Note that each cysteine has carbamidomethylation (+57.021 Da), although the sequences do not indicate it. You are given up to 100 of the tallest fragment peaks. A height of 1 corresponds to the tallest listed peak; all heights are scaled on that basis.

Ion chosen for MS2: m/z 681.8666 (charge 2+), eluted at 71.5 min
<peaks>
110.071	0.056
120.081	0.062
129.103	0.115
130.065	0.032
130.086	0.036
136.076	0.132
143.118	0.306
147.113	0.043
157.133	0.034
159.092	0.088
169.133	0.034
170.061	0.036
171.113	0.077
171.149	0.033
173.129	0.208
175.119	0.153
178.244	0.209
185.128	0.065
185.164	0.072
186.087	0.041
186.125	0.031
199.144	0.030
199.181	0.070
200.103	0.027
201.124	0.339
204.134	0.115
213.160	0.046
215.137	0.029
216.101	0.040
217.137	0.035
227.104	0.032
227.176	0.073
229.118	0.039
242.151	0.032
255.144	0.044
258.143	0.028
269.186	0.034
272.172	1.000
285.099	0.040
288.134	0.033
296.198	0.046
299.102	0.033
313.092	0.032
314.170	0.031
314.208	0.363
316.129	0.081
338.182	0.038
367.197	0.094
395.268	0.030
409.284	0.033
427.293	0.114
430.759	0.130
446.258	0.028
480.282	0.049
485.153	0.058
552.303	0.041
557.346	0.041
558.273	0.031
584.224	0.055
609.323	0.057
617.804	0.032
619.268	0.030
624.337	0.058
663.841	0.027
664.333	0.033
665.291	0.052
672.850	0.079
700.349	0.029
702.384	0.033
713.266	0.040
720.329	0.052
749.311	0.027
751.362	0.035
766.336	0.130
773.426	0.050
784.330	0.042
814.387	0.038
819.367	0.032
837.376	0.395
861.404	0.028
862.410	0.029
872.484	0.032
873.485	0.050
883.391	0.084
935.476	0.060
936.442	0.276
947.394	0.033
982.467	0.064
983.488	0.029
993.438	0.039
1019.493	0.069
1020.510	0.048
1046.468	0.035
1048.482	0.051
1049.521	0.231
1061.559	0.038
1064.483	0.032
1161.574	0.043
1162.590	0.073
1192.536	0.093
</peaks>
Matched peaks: 175.12 = y1, 272.17 = y2, 665.29 = y5, 766.34 = y6, 837.38 = y7, 936.44 = y8, 1049.52 = y9, 201.12 = b2, 314.21 = b3, 427.29 = b4, 255.14 = y2-NH3, 749.31 = y6-NH3, 819.37 = y7-H2O, 296.20 = b3-H2O, 409.28 = b4-H2O, 173.13 = a2, 143.12 = int VA-CO, 171.11 = int VA, 185.16 = int LV-CO, 199.18 = int LI-CO, 213.16 = int LV, 227.18 = int LI, 136.08 = Y immonium
Leading candidate: SLILVATYDDPR
Estimated probability: 99%
Lower-ranked matches: n/a
Modifications: none
Formula: C61H99N15O20
Calculated monoisotopic mass: 1361.7191 Da
Precursor mass error: -0.3 ppm
Matched intensity: 53%
Bond coverage: 8 of 11
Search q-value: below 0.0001
Precursor neutral mass: 1361.719 Da
Order not fixed by the main ion series: S1-L2, Y8-D10

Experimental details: Taxon: Moorella thermoacetica ATCC 39073. Recorded for this sample: strain: ATCC 39073. The enzyme used for digestion was trypsin. Instrument: Orbitrap Fusion Lumos, HCD.